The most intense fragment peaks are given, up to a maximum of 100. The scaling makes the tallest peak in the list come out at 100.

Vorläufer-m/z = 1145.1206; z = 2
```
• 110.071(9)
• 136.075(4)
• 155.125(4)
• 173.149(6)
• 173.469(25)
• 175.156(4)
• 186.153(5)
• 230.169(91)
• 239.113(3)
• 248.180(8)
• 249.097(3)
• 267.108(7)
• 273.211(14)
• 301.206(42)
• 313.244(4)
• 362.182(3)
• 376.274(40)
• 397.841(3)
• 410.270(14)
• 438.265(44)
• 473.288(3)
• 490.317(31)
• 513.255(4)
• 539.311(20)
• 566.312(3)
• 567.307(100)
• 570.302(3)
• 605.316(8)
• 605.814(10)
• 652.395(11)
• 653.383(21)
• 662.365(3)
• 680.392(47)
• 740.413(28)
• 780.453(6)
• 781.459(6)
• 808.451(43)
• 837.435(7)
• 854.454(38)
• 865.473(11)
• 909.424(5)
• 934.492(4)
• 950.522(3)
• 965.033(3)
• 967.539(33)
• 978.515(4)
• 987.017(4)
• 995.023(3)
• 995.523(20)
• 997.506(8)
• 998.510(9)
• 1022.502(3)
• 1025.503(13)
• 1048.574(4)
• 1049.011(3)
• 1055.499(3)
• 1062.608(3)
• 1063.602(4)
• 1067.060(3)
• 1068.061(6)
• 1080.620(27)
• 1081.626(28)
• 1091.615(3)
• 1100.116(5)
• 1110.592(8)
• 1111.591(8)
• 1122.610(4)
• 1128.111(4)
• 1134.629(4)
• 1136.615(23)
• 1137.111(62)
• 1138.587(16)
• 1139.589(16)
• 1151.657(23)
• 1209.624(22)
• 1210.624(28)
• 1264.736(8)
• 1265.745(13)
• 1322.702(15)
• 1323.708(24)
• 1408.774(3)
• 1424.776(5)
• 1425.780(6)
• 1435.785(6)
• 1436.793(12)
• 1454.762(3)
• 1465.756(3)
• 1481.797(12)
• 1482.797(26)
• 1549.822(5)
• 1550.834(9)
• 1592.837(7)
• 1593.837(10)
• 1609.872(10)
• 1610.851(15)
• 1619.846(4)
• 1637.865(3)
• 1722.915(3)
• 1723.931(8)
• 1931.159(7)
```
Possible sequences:
- [TMT6plex]-AHEIQGC[Carbamidomethyl]LALLNSYNK[TMT6plex] (prob. 0.99)
Bonds covered: 15 of 15 | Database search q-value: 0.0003 | From protein: 2-methylcitrate dehydratase-like protein (CTHT_0013170, G0S1D1) | Protein positions: 224-239 | Species: Chaetomium thermophilum | Neutral mass: 2288.227 Da
Explained peaks:
567.307	b3
230.169	whole tag
680.392	b4
438.265	b2
808.451	b5
301.206	b1
376.274	y1
854.454	y5
967.539	y6
490.317	y2
740.413	y4
1210.624	b9 isotope
1081.626	y7 isotope
1080.620	y7
1151.657	y8
1136.615	parent-NH3 2+
1209.624	b9
653.383	y3
539.311	a3
1139.589	b8 isotope
1138.587	b8
1322.702	b10
410.270	a2
273.211	a1
1025.503	b7
1481.797	y11
652.395	a4
865.473	b6
1593.837	y12-NH3 isotope
605.814	b9 2+ isotope
1550.834	b12 isotope
110.071	immonium H
998.510	a7 isotope
605.316	b9 2+
1264.736	y9
1111.591	a8 isotope
1110.592	a8
997.506	a7
267.108	int(HE)
1592.837	y12-NH3
837.435	y5-NH3
1425.780	y10 isotope
1435.785	b11
781.459	a5 isotope
780.453	a5
1549.822	b12
1424.776	y10
136.075	immonium Y
1134.629	y8-NH3
1063.602	y7-NH3
1619.846	b13-NH3
1062.608	y7-H2O
249.097	int(HE-H2O)
473.288	y2-NH3
239.113	int(HE-CO)
995.023	y15 2+
950.522	y6-NH3

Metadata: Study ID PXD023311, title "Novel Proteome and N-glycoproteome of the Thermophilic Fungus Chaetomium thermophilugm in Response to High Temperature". The specimen is from Thermochaetoides thermophila. Mycelium ground in liquid nitrogen, phenol extraction, trypsin digestion, TMT-10plex labelling, high-pH reversed-phase fractionation; HILIC glycopeptide enrichment with PNGase F deglycosylation; nanoLC-MS/MS data-dependent acquisition on Orbitrap. Experimental condition: strain: CGMCC 3.17990; material: mycelium; medium: CCM medium; time: 3 days growth; temperature: 30, 50 and 55 °C mixed in one TMT set; fraction: 18. The enzyme used for digestion was trypsin. The spectra come from Q Exactive Plus, and fragmentation was by HCD.